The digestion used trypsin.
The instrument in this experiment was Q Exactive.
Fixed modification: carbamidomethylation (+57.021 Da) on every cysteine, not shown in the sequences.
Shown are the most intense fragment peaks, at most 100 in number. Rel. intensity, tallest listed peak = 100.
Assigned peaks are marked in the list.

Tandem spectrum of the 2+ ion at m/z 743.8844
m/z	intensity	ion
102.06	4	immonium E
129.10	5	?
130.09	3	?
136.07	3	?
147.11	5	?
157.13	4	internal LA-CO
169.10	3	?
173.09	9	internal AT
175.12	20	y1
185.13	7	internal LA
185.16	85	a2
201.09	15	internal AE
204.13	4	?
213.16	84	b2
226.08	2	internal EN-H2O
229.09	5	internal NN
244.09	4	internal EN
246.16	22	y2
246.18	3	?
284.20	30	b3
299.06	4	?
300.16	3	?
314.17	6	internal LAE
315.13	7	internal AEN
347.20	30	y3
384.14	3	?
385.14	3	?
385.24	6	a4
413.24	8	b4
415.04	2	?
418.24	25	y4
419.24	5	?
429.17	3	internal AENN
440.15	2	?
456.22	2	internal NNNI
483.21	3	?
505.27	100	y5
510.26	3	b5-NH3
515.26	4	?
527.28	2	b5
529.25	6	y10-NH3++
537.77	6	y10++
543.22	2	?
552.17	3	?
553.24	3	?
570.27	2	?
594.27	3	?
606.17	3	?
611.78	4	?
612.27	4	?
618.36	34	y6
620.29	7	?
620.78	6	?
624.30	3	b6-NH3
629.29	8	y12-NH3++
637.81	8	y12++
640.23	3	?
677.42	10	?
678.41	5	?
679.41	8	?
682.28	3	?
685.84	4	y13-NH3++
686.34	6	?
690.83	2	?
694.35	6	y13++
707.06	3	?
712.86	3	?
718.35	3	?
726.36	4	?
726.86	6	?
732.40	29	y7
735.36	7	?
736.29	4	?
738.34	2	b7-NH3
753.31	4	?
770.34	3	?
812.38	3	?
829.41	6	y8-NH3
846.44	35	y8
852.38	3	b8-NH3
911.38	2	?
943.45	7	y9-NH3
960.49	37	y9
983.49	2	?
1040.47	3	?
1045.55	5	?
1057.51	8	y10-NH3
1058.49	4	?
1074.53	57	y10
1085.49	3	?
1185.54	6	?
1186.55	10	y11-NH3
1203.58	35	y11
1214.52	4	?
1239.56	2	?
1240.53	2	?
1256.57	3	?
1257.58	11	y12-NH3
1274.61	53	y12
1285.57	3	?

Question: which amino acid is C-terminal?
Arginine, i.e. R.

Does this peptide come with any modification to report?
The answer is no.

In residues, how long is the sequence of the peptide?
Residue count: 14.

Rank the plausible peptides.
VLAENNNNISATAR
Confidence in the match: 99%